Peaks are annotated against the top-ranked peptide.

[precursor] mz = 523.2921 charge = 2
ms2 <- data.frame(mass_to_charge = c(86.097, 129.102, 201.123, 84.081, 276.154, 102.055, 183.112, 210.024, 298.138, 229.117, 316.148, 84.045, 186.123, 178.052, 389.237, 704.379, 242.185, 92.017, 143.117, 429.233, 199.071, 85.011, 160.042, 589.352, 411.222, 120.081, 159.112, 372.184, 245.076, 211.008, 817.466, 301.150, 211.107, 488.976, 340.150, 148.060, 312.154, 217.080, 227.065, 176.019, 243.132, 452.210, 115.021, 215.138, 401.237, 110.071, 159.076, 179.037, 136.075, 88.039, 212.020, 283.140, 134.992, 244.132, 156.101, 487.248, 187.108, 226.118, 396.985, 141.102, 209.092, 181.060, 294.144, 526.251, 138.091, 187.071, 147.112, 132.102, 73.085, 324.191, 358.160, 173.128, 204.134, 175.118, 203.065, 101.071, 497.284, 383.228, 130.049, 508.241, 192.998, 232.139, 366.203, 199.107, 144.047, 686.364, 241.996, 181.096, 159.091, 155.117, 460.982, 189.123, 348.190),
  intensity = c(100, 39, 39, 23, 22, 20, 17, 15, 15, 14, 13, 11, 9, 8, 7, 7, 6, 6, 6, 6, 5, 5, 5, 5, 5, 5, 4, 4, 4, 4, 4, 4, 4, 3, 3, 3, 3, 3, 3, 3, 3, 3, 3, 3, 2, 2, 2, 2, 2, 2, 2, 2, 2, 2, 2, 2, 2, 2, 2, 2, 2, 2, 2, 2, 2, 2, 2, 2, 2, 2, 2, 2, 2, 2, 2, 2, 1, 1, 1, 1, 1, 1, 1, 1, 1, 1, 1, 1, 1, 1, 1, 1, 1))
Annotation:
ion	m/z
imm E-H2O	84.05
imm K-NH3	84.08
imm L/I	86.10
imm D	88.04
a1	102.06
y1-H2O	130.05
y1	148.06
a2	201.12
internal DS	203.07
b2-H2O	211.11
b2	229.12
internal IK	242.19
y2	276.15
internal IDS-H2O	298.14
internal IDS	316.15
b3-H2O	324.19
y3	389.24
internal IDSI	429.23
b5-H2O	526.25
y5	589.35
y6-H2O	686.36
y6	704.38
y7	817.47
Peptide: EVIDSIIKE [0.99]
Mods: none
Elemental formula: C46H80N10O17
Calculated monoisotopic mass: 1044.5703 Da
Matched intensity: 55%
Protein's organism: Homo sapiens

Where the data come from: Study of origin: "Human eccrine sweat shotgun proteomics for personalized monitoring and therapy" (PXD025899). Species: Homo sapiens. Conditions of this sample: material: eccrine sweat; clinical group: healthy. Peptides were generated by digestion with trypsin. MS used: Q Exactive Plus. The peak lists were processed by MaxQuant, which moves fragments of known charge to their 1+ m/z.